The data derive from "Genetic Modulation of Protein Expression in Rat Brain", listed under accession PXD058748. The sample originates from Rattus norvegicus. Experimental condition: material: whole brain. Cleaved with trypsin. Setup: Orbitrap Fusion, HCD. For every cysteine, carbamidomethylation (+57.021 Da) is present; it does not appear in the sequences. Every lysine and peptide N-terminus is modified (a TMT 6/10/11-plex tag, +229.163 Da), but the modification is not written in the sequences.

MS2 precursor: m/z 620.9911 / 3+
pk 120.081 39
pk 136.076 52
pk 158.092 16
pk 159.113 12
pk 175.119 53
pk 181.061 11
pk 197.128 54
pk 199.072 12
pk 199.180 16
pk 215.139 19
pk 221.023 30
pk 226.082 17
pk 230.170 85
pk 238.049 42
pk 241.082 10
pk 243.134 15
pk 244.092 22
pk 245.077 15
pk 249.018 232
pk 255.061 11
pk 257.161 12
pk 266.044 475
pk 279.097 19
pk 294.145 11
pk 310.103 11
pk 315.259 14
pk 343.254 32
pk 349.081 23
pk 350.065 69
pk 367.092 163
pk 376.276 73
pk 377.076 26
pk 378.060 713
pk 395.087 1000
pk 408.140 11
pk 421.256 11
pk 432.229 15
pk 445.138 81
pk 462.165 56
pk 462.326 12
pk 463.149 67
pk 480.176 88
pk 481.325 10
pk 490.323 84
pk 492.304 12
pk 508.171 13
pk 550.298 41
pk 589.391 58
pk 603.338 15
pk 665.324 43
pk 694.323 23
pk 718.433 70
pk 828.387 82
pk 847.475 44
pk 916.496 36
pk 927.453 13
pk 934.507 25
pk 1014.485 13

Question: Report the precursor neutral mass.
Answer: By the relation M = (m/z − 1.00728) × 3, M is 1859.951 Da.

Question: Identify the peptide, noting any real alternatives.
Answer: IFVEESVYDEFVR 99%

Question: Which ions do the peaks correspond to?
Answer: 175.119 = y1, 421.256 = y3, 550.298 = y4, 665.324 = y5, 828.387 = y6, 927.453 = y7, 1014.485 = y8, 343.254 = b1, 490.323 = b2, 589.391 = b3, 718.433 = b4, 847.475 = b5, 934.507 = b6, 158.092 = y1-17, 257.161 = y2-17, 916.496 = b6-18, 315.259 = a1, 462.326 = a2, 120.081 = imm F, 136.076 = imm Y, 230.170 = whole tag

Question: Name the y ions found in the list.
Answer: y1, y3, y4, y5, y6, y7 and y8.

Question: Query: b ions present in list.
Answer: b1, b2, b3, b4, b5 and b6.

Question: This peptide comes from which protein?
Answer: Aldehyde dehydrogenase 1A1 (Aldh1a1, P51647), residues 309 to 321.

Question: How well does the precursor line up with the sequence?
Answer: With a calculated m/z of 620.9909, the error comes to +0.3 ppm.